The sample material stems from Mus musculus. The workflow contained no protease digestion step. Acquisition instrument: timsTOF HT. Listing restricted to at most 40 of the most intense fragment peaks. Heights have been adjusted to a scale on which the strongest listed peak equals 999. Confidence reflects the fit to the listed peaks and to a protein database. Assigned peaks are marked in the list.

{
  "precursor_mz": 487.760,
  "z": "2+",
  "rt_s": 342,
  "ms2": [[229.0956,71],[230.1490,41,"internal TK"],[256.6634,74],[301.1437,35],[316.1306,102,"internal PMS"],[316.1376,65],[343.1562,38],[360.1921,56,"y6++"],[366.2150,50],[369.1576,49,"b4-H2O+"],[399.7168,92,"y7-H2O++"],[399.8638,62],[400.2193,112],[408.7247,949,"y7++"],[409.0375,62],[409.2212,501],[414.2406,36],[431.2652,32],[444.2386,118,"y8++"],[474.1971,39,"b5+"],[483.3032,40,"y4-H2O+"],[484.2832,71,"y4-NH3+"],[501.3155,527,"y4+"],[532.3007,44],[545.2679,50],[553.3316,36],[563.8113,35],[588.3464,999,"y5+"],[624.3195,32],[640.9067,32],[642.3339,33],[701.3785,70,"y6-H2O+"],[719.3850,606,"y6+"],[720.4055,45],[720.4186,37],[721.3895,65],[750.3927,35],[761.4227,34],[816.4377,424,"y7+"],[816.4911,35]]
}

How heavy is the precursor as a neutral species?
Subtract 1.00728 from the m/z and multiply the result by 2: 973.505 Da.

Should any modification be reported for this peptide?
Negative.

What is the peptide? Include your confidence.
{"SAPMSPTKR": "99%"}